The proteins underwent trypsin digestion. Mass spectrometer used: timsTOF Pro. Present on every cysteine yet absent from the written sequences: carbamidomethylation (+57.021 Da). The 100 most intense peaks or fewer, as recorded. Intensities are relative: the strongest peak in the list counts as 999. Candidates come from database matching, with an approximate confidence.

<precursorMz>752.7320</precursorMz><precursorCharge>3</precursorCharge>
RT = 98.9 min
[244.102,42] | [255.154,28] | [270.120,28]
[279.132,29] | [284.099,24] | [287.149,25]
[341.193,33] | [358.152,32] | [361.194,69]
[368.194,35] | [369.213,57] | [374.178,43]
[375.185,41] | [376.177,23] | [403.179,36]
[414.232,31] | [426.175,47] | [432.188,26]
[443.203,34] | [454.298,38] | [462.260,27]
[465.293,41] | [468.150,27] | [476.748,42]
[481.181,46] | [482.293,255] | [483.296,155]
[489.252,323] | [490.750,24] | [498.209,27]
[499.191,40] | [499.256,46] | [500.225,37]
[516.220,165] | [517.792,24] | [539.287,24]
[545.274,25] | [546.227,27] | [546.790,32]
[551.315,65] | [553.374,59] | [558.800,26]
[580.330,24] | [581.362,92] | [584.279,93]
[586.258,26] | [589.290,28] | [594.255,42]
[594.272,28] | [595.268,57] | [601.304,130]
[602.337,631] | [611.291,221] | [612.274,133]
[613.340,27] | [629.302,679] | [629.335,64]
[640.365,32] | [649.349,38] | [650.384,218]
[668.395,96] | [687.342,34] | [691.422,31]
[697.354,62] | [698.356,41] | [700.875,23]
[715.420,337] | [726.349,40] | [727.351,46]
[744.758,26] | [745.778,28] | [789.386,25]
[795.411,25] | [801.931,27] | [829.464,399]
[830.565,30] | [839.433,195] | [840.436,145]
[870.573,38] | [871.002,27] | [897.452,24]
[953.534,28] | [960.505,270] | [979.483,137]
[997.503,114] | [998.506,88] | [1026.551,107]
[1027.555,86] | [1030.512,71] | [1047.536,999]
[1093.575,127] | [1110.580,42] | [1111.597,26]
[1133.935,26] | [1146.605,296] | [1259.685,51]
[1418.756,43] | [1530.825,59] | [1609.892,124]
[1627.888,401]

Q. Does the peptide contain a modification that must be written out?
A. No, none.

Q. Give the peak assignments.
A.
361.19  y2
369.21  internal PIGT
432.19  internal VSMN
482.29  internal PIGTL
483.30  internal PIGTL 13C
489.25  y3
498.21  b5-H2O
499.19  b5-NH3
516.22  b5
581.36  internal PIGTLV
601.30  a6
602.34  y4
611.29  b6-H2O
612.27  b6-NH3
629.30  b6
698.36  a7
700.88  y12-NH3 2+
715.42  y5
726.35  b7
829.46  y6
839.43  b8
840.44  b8 13C
871.00  y15 2+
960.51  y7
979.48  b10-H2O
997.50  b10
998.51  b10 13C
1030.51  y8-NH3
1047.54  y8
1093.58  b11-NH3
1110.58  b11
1146.61  y9
1259.69  y10
1530.83  y13
1609.89  y14-H2O
1627.89  y14

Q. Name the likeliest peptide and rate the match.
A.
1) SAGWNIPIGTLVSMNLIQWR, almost certain, 99%

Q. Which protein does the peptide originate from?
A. Serotransferrin (tfa, A0A8D0AFZ3, Sander lucioperca), residues 133 to 152.